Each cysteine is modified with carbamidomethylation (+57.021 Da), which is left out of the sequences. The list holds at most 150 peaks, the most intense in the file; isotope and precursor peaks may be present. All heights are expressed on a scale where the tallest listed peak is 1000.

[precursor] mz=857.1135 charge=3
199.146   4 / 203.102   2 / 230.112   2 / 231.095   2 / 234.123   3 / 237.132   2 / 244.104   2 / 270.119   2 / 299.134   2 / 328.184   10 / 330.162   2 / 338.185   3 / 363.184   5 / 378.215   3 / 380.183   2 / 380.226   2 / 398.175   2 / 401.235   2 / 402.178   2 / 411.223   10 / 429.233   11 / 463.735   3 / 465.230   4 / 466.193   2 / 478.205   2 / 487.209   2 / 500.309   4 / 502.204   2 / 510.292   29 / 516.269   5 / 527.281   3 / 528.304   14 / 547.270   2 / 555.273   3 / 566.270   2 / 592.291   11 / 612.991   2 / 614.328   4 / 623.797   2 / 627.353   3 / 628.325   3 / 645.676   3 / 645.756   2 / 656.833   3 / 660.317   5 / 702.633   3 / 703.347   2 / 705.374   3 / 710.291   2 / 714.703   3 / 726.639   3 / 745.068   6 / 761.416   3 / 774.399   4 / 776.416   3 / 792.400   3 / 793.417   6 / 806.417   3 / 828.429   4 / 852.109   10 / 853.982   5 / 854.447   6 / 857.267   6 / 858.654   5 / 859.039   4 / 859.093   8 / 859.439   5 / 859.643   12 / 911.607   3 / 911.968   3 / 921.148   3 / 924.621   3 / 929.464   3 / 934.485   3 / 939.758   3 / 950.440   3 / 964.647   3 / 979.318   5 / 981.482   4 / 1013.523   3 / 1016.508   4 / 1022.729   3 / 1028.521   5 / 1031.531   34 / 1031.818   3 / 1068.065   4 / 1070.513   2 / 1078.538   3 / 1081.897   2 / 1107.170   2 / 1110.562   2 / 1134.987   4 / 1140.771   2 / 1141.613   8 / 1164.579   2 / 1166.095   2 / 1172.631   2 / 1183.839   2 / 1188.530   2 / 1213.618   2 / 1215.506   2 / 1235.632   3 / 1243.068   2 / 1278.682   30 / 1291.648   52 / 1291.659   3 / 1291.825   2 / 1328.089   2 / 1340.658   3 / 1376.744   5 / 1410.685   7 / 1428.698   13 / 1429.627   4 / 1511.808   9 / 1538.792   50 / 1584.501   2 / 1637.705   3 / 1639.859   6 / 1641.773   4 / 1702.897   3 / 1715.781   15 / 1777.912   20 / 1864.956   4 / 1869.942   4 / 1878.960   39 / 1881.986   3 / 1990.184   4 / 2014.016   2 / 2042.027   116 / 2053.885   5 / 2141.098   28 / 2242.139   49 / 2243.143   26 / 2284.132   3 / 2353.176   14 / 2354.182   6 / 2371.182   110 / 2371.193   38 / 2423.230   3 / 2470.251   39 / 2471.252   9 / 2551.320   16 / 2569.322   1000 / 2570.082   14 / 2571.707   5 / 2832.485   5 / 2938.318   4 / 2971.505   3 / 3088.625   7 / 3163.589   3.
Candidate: VVETVYTHVLHPYPTQITQSEK - 0.99
Mods: none; Formula: C117H181N29O36; Calculated mass: 2568.3224 Da; Share of listed intensity explained: 77%; Bonds covered: 16 of 21; Protein match: Dolichyl-diphosphooligosaccharide--protein glycosyltransferase subunit 1 (Rpn1, Q91YQ5); Protein positions: 131-152; Taxon: Mus musculus
Fragment assignments: {"363.184": "y3+", "592.291": "y5+", "705.374": "y6+", "934.485": "y8+", "1031.531": "y9+", "516.269": "y9++", "1291.648": "y11+", "1428.698": "y12+", "1777.912": "y15+", "1878.960": "y16+", "2042.027": "y17+", "2141.098": "y18+", "2242.139": "y19+", "2371.193": "y20+", "2470.251": "y21+", "1235.632": "y21++", "199.146": "b2+", "328.184": "b3+", "429.233": "b4+", "528.304": "b5+", "929.464": "b8+", "1141.613": "b10+", "1278.682": "b11+", "1538.792": "b13+", "1864.956": "b16+", "2423.230": "b21+", "1013.523": "y9-H2O+", "1410.685": "y12-H2O+", "2353.176": "y20-H2O+", "411.223": "b4-H2O+", "510.292": "b5-H2O+", "774.399": "b7-H2O+", "401.235": "a4+", "500.309": "a5+", "2569.322": "precursor+", "330.162": "int VET", "402.178": "int YTH", "465.230": "int TVYT", "2243.143": "y19+ isotope", "2354.182": "y20-H2O+ isotope", "2471.252": "y21+ isotope"}

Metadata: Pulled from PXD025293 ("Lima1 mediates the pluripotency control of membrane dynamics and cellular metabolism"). The origin of the sample is Mus musculus. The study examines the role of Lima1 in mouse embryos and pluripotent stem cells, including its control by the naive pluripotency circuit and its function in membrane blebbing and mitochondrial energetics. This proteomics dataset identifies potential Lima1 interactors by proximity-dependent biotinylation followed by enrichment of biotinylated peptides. Sample conditions: treatment: proximity-dependent biotinylation of Lima1 interactors; extract: anti-biotin antibody enrichment of biotinylated peptides. Digestion of the proteins employed trypsin. Spectra were acquired on timsTOF Pro. Processing: isotope clusters collapsed and converted to charge 1; other peaks left as measured.